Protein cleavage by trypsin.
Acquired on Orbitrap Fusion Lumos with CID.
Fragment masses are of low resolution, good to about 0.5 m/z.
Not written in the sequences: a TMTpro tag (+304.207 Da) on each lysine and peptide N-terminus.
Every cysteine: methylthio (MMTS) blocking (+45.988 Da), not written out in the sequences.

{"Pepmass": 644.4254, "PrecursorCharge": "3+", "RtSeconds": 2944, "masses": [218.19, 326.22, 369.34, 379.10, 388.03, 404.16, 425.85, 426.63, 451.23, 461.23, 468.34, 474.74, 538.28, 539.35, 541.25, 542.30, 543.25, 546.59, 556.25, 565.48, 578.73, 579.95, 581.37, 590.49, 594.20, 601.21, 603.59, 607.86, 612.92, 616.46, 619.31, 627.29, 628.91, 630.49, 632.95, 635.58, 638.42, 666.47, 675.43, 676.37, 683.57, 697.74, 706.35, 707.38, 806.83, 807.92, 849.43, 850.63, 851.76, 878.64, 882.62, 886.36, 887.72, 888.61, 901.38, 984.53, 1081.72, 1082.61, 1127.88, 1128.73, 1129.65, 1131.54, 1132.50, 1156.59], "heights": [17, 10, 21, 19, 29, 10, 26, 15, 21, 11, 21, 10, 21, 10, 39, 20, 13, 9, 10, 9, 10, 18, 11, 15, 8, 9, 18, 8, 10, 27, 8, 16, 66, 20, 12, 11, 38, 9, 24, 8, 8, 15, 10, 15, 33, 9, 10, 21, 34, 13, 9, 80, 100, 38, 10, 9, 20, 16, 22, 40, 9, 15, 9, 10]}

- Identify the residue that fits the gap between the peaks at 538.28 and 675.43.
  It works out to 137.15, which fits histidine (H) (residue mass 137.06).

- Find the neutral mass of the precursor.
  Applying (m/z − 1.00728) × 3 yields 1930.254 Da.

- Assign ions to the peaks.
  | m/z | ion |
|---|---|
| 451.23 | y1 +K |
| 538.28 | y2 +S |
| 675.43 | y3 +H |
| 388.03 | y4++ +V |
| 887.72 | y5 +L |
| 984.53 | y6 +P |
| 1081.72 | y7 +P |
| 541.25 | y7++ |
| 369.34 | b1++ +K |
| 850.63 | b2 +I |
| 425.85 | b2++ |
| 628.91 | b6++ |
| 697.74 | b7++ +H |
| 638.42 | parent-H2O+++ |
| 539.35 | y2 isotope |
| 676.37 | y3 isotope |
| 888.61 | y5 isotope |
| 1082.61 | y7 isotope |

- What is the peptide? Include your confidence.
  KIPPLVHSK (confidence 99%)

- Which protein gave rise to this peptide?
  Centrosomal protein of 170 kDa (CEP170, Q5SW79), residues 1367 to 1375 (other genes whose proteins hold it: 1).